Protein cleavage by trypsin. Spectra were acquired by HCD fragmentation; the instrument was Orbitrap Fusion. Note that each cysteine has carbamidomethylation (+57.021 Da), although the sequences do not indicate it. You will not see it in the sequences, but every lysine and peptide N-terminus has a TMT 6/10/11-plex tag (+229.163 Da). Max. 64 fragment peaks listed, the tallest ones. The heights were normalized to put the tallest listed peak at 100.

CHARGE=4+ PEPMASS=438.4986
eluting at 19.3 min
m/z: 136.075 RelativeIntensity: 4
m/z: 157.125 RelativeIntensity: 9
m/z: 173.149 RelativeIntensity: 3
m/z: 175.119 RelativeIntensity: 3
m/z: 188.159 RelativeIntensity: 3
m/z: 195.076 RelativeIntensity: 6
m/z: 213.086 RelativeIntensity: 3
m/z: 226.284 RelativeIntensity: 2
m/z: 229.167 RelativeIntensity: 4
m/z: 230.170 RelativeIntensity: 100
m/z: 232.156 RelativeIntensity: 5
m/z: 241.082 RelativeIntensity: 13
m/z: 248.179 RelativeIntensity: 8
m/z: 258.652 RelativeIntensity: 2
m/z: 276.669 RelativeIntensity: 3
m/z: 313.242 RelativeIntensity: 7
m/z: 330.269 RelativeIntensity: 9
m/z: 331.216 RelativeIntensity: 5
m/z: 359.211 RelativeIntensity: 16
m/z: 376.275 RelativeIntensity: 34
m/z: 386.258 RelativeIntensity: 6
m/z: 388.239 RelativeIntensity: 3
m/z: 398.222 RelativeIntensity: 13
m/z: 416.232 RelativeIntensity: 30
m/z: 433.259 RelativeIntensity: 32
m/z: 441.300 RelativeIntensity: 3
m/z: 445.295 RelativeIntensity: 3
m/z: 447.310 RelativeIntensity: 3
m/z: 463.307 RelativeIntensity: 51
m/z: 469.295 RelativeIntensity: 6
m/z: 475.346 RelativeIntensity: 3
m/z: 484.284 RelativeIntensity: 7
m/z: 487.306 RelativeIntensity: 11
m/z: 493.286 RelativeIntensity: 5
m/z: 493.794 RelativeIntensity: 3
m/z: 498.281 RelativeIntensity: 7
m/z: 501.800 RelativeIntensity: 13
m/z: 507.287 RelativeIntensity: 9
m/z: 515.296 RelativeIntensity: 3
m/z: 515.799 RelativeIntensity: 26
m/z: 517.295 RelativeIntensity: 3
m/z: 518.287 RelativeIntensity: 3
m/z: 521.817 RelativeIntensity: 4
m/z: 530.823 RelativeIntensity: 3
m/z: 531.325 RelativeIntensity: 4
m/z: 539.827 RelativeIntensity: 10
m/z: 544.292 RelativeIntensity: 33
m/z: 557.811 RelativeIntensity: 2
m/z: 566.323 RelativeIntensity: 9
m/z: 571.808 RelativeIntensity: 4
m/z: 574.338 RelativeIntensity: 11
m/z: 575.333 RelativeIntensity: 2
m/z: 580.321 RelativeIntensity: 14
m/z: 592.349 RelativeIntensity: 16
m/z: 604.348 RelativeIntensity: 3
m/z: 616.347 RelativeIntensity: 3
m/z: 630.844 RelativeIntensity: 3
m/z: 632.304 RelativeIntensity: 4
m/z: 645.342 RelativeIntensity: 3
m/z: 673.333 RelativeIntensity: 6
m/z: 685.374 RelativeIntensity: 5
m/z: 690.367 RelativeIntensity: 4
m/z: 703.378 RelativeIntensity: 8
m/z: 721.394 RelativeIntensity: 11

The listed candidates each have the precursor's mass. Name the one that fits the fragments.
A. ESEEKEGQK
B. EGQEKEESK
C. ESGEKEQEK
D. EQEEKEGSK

B, peptide EGQEKEESK. b and y ions matched in the spectrum: 2 for A, 13 for B, 3 for C and 4 for D.

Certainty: 0.99
Explained peaks: 230.17 (intact tag); 232.16 (y2^2+); 331.22 (a1); 359.21 (b1); 376.28 (y1); 388.24 (a2); 398.22 (b2-18); 416.23 (b2); 445.30 (y2-18); 463.31 (y2); 469.30 (int EK-18); 487.31 (int EK); 507.29 (b5-17^2+); 515.80 (b5^2+); 530.82 (y5-18^2+); 531.33 (y5-18^2+ iso1); 539.83 (y5^2+); 544.29 (b3); 571.81 (b6-17^2+); 574.34 (y3-18); 580.32 (b6^2+); 592.35 (y3); 604.35 (y6^2+); 616.35 (int EKE); 645.34 (a4); 673.33 (b4); 703.38 (y4-18); 721.39 (y4)